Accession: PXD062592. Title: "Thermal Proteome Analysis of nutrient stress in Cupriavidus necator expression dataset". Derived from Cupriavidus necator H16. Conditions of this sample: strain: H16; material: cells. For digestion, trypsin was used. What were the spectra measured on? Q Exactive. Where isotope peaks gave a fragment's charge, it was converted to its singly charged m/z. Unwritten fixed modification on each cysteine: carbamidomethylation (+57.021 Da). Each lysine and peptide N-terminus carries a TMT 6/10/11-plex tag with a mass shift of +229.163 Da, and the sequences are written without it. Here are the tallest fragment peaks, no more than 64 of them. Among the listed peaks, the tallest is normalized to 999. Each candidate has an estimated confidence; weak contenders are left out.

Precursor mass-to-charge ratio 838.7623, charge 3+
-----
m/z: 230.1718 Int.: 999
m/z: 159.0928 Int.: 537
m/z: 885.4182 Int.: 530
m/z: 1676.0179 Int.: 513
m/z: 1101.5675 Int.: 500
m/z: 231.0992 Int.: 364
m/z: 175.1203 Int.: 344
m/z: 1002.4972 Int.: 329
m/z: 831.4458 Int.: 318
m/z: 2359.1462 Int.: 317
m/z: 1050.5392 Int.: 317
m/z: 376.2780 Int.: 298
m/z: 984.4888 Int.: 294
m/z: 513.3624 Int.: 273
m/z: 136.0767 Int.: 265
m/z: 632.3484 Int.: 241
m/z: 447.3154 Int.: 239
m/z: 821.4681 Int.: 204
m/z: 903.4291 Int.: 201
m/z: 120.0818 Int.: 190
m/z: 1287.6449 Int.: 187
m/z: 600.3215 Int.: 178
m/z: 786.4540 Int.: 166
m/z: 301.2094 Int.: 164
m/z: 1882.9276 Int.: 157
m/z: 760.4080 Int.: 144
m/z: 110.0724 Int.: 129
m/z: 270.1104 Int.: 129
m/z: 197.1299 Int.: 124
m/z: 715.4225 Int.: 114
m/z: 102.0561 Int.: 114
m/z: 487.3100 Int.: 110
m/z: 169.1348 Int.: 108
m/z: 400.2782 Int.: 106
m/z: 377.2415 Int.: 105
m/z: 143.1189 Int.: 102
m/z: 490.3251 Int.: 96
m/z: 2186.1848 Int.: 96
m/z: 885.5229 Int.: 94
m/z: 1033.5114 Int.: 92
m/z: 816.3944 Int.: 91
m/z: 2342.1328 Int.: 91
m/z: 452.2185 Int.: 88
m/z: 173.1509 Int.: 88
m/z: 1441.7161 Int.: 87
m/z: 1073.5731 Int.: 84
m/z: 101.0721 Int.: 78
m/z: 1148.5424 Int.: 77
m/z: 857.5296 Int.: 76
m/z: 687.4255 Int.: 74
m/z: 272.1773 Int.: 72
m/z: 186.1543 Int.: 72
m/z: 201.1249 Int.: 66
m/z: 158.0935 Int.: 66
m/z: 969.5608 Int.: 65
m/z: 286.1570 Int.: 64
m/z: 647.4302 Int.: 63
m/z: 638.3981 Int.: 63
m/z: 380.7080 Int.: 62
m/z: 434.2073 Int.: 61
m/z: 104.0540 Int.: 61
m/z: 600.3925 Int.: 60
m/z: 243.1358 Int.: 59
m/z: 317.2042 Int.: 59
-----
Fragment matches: 175.1203 is y1 +R, 821.4681 is y6, 1050.5392 is y8 +ND, 1441.7161 is y11 +YLD, 1882.9276 is y15, 317.2042 is b1 +S, 632.3484 is b4 +SLD, 760.4080 is b5 +Q, 831.4458 is b6 +A, 1073.5731 is b8 +LE, 158.0935 is y1-NH3, 1033.5114 is y8-NH3, 1148.5424 is y9-NH3, 101.0721 is imm Q, 102.0561 is imm E, 120.0818 is imm F, 136.0767 is imm Y, 230.1718 is tag ion
Leading candidate: SSLDQALEYLDNDREFLTR
Match confidence: 0.90
Close rivals: nothing close
Modified residues: only the fixed ones | Mass error: +2.0 ppm | Explained intensity: 33% | Cleavages seen: 8 of 18 | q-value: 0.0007 | From protein: Glutamine synthetase (glnA1, Q0K990) | Neutral mass: 2513.265 Da